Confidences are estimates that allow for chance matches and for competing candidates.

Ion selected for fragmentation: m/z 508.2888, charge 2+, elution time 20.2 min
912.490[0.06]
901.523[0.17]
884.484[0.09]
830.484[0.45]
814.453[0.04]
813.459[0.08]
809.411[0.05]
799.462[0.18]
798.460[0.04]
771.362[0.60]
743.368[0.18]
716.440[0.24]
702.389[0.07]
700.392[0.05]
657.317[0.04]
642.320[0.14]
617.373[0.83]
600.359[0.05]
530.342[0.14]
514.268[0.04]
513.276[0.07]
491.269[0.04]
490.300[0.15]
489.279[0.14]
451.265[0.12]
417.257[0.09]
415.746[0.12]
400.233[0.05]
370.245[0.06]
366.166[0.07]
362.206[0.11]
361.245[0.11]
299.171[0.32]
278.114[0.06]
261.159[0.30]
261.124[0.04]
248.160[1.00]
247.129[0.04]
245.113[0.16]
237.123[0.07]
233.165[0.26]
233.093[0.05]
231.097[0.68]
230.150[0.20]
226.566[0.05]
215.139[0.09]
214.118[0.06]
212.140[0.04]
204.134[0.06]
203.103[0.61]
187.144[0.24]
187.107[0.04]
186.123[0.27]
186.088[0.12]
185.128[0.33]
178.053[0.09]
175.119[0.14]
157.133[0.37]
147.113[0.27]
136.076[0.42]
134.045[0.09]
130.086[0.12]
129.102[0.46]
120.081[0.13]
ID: none found
Precursor neutral mass: 1014.563 Da
Several fragments fit a peptide of similar m/z: LANVSINRK, charge 2, m/z 507.81; its peaks: y1 (147.113), b2 (185.128), b3 (299.171), y3 (417.257), y4 (530.342), y5 (617.373), y6 (716.440), y7 (830.484), y8 (901.523)

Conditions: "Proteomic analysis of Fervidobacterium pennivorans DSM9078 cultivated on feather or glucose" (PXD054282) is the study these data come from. Sampled organism(s): Fervidobacterium pennivorans DSM 9078. Sample details: strain: DSM 9078; genome: CP003260. enzyme=trypsin. The spectra were recorded on Orbitrap Exploris 480.